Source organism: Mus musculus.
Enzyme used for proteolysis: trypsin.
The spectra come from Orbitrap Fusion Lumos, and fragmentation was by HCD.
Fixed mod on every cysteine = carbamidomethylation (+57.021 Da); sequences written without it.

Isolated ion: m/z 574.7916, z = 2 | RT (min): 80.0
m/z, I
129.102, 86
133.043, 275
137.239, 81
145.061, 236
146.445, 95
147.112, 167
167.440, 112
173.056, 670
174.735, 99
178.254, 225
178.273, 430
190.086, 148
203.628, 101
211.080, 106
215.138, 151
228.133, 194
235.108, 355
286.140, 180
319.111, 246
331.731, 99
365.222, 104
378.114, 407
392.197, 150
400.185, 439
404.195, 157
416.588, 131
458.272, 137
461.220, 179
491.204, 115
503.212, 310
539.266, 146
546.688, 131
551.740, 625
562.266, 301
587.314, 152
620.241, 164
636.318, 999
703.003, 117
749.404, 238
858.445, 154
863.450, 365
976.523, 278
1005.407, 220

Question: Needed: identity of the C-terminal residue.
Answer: Lysine, written K.

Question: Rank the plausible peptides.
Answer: [+43.0058]-ELNLPFGGMK - 0.90

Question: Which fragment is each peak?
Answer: 147.112: y1; 392.197: y4; 539.266: y5; 636.318: y6; 749.404: y7; 863.450: y8; 976.523: y9; 173.056: b1; 286.140: b2; 400.185: b3; 129.102: y1-H2O; 145.061: a1